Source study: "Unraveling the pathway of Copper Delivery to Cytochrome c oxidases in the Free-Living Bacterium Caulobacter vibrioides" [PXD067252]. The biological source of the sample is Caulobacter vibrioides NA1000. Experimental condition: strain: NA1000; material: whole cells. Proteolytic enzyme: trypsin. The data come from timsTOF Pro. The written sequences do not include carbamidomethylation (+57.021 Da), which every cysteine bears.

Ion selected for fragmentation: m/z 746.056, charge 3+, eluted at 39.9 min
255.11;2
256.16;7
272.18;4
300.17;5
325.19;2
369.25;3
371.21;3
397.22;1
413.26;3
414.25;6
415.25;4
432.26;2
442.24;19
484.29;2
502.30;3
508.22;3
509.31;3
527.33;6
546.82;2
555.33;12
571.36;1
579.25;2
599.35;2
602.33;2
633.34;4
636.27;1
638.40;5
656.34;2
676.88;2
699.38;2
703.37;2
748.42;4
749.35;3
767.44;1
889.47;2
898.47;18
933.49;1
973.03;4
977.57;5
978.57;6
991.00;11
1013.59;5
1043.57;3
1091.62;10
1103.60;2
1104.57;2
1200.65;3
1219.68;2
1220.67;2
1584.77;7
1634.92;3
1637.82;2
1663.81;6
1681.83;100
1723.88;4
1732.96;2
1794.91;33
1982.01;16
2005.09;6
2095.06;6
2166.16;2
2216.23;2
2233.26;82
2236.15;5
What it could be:
#1 AALWLPGTDHAGIATQMVVER: 90%
Calculated monoisotopic mass: 2235.1470 Da | Bonds covered: 9 of 20 | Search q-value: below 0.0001 | Protein match: Valine--tRNA ligase (valS, Q9A8N3) | Position in protein: 73-93 | Protein's organism: Caulobacter vibrioides | Residues the ladder does not order: A1-L3, G7-D9, H10-A11, G12-I13, A14-Q16, V18-R21
Marked peaks:
502.30 y4
633.34 y5
933.49 y8
1103.60 y10
656.34 y12++
1584.77 y15
1681.83 y16
1794.91 y17
991.00 y18++
256.16 b3
442.24 b4
555.33 b5
484.29 y4-H2O
1663.81 y16-H2O
414.25 a4
527.33 a5
2236.15 p
272.18 internal LW-CO
300.17 internal LW
371.21 internal ALW
397.22 internal WLP
508.22 internal PGTDH
Another precursor seems to contribute: KVNSAVFPGLQGGPLEHVIAAK [z=3] - b6 599.35, y6 638.40, y7 767.44, y9 977.57, y11 1091.62, y12 1219.68, y20 2005.09